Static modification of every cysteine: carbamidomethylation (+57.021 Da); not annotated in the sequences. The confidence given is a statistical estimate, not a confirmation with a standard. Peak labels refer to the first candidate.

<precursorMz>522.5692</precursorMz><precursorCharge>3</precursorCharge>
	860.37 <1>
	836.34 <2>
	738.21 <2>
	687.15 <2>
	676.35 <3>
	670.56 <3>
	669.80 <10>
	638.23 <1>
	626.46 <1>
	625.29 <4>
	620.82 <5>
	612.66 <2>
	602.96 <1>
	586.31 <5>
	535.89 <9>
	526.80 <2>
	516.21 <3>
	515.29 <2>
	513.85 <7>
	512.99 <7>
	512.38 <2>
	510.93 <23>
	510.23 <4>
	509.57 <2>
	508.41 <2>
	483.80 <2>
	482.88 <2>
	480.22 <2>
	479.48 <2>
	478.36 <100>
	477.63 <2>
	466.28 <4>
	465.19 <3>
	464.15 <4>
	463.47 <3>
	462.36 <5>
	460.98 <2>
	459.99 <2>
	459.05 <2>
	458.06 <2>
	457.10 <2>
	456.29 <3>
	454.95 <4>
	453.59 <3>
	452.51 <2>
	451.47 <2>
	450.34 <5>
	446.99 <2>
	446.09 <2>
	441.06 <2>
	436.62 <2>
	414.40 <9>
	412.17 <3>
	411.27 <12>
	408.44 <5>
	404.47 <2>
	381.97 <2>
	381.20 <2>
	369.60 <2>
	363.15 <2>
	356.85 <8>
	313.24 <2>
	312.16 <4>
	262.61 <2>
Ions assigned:
312.16,y(2)
356.85,y(6)^2
411.27,y(3)
412.17,y(3) M+1
414.40,y(7)^2
478.36,b(4)-18
479.48,b(4)-18 M+1
535.89,y(9)^2
586.31,y(10)^2
620.82,y(11)-98^2
669.80,y(11)^2
Interpretation: QVS[Phospho]TENDSTLVHR, 0.85 or QVST[Phospho]ENDSTLVHR, 0.10
The peaks do not settle the modification site.
Modified residues: phosphorylation on S3 | Elemental formula: C60H101N20O27P | Monoisotopic mass: 1564.6883 Da | Error: -1.6 ppm | Matched intensity: 51% | Organism: Mus musculus | Residues the ladder does not order: Q1-V2, E5-N6, S8-L10, H12-R13

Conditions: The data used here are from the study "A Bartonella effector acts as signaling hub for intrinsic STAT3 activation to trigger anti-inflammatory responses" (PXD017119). The sample comes from Mus musculus. Conditions of this sample: strain: JAWS II; extract: TiO2 phosphopeptide enrichment. Measurements were performed with LTQ Orbitrap Elite as the instrument. Fragment tolerance: 0.5 m/z.